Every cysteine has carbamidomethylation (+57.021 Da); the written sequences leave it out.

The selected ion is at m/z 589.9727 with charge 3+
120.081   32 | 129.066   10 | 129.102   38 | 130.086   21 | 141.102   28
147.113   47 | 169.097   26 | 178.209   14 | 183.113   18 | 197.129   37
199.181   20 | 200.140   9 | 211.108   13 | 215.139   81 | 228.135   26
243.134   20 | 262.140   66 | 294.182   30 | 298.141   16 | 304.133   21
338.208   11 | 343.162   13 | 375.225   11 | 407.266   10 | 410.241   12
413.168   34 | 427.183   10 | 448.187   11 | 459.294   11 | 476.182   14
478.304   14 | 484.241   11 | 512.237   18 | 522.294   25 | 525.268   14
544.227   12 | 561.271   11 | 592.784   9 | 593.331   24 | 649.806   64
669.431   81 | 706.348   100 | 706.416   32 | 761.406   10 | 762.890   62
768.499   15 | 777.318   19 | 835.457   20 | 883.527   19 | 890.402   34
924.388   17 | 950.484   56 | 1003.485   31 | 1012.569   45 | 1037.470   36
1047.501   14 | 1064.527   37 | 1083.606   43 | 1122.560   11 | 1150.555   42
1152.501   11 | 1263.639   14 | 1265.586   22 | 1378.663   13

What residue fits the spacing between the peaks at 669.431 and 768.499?
Between the peaks lies a gap of 99.068, matching valine (V), for which the residue mass is 99.068.

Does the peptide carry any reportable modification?
Yes, specifically acetylation on the N-terminus and oxidation on M1.

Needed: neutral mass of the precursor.
A neutral mass of 1766.896 Da follows from (m/z − 1.00728) × 3.

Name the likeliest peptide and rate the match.
[Acetyl]-M[Oxidation]GVEIPAEDVPIAQLK
Match probability: 0.90
Other candidates: none in contention

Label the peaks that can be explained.
129.102 y1-H2O
130.086 y1-NH3
147.113 y1
459.294 y4
669.431 y6
768.499 y7
883.527 y8
1012.569 y9
1083.606 y10